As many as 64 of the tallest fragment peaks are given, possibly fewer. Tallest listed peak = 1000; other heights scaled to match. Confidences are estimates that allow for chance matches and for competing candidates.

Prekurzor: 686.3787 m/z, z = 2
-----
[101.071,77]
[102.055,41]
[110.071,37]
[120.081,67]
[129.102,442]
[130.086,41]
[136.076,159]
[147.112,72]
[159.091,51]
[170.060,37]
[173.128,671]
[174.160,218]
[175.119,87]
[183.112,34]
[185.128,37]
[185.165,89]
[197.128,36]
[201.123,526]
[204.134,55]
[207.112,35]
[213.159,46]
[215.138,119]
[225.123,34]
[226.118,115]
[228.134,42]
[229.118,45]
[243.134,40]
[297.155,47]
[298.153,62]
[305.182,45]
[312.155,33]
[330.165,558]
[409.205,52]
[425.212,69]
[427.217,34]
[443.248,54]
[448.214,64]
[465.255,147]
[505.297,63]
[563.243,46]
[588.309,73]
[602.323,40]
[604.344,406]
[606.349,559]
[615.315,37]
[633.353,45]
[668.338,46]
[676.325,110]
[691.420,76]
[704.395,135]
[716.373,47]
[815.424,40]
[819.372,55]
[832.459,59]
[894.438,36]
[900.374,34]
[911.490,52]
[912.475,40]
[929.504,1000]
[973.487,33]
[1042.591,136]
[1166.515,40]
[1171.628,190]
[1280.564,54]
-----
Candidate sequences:
1. TVELPQAQSLTGK	very high
Modified residues: none
Mass error: +1.7 ppm
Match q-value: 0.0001
Precursor neutral mass: 1370.743 Da
Order taken from the database: T1-V2, S9-L10
Assignments:
m/z 147.112: y1+ +K
m/z 204.134: y2+ +G
m/z 305.182: y3+ +T
m/z 505.297: y5+ +SL
m/z 633.353: y6+ +Q
m/z 704.395: y7+ +A
m/z 832.459: y8+ +Q
m/z 929.504: y9+ +P
m/z 465.255: y9++
m/z 1042.591: y10+ +L
m/z 1171.628: y11+ +E
m/z 201.123: b2+ +TV
m/z 330.165: b3+ +E
m/z 443.248: b4+ +L
m/z 129.102: y1-H2O+
m/z 130.086: y1-NH3+
m/z 815.424: y8-NH3+
m/z 911.490: y9-H2O+
m/z 912.475: y9-NH3+
m/z 183.112: b2-H2O+
m/z 312.155: b3-H2O+
m/z 173.128: a2+
m/z 197.128: internal LT-H2O
m/z 215.138: internal LT
m/z 225.123: internal EL-H2O
m/z 226.118: internal PQ
m/z 229.118: internal VE
m/z 243.134: internal EL
m/z 297.155: internal PQA
m/z 425.212: internal PQAQ
m/z 101.071: imm(Q)
m/z 102.055: imm(E)

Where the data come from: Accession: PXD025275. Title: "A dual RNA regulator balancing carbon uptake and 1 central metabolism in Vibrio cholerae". The sample is from Vibrio cholerae O1 biovar El Tor str. N16961. Experimental condition: material: cell lysate immunoprecipitate; genotype: wild type with SPA-tagged vcdP over-expression plasmid; treatment: anti-FLAG pull-down; medium: LB; time: mid-log phase. Cleavage enzyme: trypsin. MS instrument: Q Exactive Plus | fragmentation: HCD.